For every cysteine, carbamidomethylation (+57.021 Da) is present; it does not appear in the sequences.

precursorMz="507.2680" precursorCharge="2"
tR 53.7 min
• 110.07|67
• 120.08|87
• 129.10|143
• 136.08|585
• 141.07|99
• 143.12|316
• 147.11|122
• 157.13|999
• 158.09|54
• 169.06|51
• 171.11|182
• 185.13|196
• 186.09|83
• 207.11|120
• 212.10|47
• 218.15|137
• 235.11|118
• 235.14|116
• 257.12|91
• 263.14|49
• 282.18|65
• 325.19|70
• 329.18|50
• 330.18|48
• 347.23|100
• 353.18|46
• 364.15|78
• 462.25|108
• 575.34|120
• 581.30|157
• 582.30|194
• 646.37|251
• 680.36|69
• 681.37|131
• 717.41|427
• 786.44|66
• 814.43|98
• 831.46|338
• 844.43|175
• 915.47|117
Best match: VAYVSFEAK - 99%
Precursor mass error: -1.5 ppm
Explained intensity: 30%
Bond coverage: 5 of 8
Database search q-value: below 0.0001
Residues whose order the peaks leave open: V1-A2, S5-E7
Annotation:
120.08: Imm-F
129.10: y1-H2O
136.08: Imm-Y
143.12: a2
147.11: y1
171.11: b2
218.15: y2
329.18: y3-H2O
364.15: internal SFE
581.30: y5
680.36: y6

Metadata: Organism: Cupriavidus metallidurans CH34. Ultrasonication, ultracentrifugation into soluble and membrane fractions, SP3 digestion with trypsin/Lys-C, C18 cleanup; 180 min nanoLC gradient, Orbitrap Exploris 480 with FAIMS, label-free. Conditions of this sample: medium: Tris-buffered mineral salt medium with sodium gluconate. Digestion enzyme: trypsin. MS/MS on Orbitrap Exploris 480, fragmentation by HCD.